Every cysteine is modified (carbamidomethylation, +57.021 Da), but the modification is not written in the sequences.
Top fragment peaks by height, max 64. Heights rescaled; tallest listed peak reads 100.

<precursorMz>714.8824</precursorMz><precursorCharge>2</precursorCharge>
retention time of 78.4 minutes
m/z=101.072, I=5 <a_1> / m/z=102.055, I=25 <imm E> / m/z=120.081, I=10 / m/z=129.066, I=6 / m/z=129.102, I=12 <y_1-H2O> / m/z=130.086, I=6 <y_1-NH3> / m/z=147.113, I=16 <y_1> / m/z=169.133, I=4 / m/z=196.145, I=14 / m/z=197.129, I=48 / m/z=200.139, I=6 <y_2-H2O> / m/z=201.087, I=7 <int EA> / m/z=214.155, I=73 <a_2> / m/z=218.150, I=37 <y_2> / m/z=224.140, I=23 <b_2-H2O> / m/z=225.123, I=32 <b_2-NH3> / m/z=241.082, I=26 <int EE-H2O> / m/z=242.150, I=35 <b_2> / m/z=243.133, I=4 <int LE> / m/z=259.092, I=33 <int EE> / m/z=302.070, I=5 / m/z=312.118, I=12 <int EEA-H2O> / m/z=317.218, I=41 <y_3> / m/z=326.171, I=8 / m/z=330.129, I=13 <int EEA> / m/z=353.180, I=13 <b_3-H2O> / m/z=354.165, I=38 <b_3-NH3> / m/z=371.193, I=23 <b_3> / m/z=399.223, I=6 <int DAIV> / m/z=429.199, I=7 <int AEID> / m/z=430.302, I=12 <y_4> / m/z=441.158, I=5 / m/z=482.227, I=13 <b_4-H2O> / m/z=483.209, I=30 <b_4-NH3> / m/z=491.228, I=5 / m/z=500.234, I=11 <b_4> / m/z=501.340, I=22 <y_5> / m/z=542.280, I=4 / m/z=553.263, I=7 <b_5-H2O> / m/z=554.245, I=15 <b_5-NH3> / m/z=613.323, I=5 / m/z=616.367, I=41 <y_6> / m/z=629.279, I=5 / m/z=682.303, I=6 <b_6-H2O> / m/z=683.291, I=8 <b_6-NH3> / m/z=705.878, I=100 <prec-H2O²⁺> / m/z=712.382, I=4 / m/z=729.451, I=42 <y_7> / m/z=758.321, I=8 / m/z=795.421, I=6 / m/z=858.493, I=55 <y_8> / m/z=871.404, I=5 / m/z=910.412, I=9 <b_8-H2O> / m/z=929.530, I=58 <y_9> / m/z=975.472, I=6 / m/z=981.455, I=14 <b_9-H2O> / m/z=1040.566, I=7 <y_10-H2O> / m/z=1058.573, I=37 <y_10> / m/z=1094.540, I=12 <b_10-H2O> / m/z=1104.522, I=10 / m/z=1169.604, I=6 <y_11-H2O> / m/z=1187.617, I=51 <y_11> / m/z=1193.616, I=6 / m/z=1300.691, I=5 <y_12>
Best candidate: QLEEAEIDAIVAK, 99%
Modifications: none
Elemental formula: C62H105N15O23
Precursor mass error: -0.4 ppm
Matched intensity: 86%
Bonds covered: 12 of 12
Neutral mass: 1427.750 Da
Residues the ladder does not order: none

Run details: Material from Arabidopsis thaliana was analysed. Sample details: strain: Columbia-0; genotype: wild type. Digestion: trypsin. The fragmentation method was HCD, and the measurements were made on Q Exactive HF.